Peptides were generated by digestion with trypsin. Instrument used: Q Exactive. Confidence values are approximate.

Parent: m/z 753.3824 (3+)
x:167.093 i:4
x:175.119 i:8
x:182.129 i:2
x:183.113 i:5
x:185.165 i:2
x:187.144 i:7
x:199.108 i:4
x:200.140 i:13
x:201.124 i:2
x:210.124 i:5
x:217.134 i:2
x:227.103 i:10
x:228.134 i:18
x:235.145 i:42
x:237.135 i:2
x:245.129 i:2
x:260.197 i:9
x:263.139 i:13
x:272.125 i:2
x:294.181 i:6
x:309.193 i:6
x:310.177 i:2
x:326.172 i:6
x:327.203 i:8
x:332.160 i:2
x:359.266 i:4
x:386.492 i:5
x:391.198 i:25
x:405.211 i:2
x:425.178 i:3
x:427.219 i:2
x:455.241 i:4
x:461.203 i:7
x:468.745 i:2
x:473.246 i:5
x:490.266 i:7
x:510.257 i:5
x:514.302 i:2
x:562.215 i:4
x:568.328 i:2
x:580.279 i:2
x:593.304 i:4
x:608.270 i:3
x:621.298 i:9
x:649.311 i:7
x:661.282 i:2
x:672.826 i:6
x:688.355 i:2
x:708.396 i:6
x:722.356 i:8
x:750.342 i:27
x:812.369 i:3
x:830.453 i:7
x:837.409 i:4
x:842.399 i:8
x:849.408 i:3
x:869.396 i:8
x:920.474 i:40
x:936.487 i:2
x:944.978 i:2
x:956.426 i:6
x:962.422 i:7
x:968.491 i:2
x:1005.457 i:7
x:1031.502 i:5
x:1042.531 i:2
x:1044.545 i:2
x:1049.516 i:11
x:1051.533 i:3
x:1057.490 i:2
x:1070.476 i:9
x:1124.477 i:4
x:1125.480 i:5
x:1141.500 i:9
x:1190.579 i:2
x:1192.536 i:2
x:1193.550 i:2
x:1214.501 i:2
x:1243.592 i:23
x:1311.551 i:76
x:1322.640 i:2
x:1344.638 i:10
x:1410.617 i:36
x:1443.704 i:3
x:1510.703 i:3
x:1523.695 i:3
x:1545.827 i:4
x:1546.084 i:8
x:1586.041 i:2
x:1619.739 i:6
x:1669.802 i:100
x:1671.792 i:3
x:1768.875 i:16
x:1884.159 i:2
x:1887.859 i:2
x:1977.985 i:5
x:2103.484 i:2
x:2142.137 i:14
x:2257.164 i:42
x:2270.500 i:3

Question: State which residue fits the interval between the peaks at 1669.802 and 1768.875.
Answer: gap=99.073; residue=valine (V); residue mass=99.068

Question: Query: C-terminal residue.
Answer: It is lysine (K).

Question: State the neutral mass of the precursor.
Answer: 2257.125 Da [(m/z − 1.00728) × 3].

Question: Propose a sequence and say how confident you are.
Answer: YVQVVPEVTH[Carbamidomethyl]EPDYADVIK
P(correct): 90%

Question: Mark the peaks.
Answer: y14 at 1669.802; a2 at 235.145; y8 at 920.474; int PEVTH[Carbamidomethyl]E at 750.342; b3 at 391.198; y10 at 1243.592; y15 at 1768.875; b2 at 263.139; y9 at 1049.516; y11 at 1344.638; int PEVTH[Carbamidomethyl] at 621.298; y2 at 260.197; int VQV at 327.203; y12^2 at 722.356; b4 at 490.266; y6 at 708.396; int VPE at 326.172; y11^2 at 672.826; y9-H2O at 1031.502; y17-H2O at 1977.985; int PDYAD at 562.215; y3 at 359.266; int TH[Carbamidomethyl]E at 425.178; y12 at 1443.704; int PEVT at 427.219; b2-H2O at 245.129; int PDYADV at 661.282

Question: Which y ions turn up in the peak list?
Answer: y2, y3, y6, y8, y9, y10, y11, y12, y14 and y15.